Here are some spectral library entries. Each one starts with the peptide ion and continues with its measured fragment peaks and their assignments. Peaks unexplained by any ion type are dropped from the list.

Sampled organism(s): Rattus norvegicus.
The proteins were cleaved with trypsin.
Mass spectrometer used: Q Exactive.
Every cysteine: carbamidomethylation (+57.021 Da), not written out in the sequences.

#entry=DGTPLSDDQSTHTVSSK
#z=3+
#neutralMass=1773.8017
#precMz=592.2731
|MZ|int [%]|label|
|---:|---:|---:|
|183.150|100|internal-PL-CO|
|129.103|51|y1-H2O|
|321.178|48|y3|
|211.145|38|internal-PL|
|147.113|34|y1|
|173.128|31|internal-LS-CO|
|173.055|28|b2|
|646.288|28|y12++|
|274.103|28|b3|
|201.122|27|internal-LS|
|846.441|25|y8|
|658.361|24|y6|
|246.109|24|a3|
|1291.588|23|y12|
|521.292|21|y5|
|130.087|19|y1-NH3|
|234.147|18|y2|
|751.366|17|y14++|
|759.404|14|y7|
|420.247|13|y4|
|545.261|12|y10++|
|256.091|11|b3-H2O|
|298.176|11|internal-PLS|
|413.203|10|internal-PLSD|
|145.061|9|a2|
END
Chance of being right: 0.99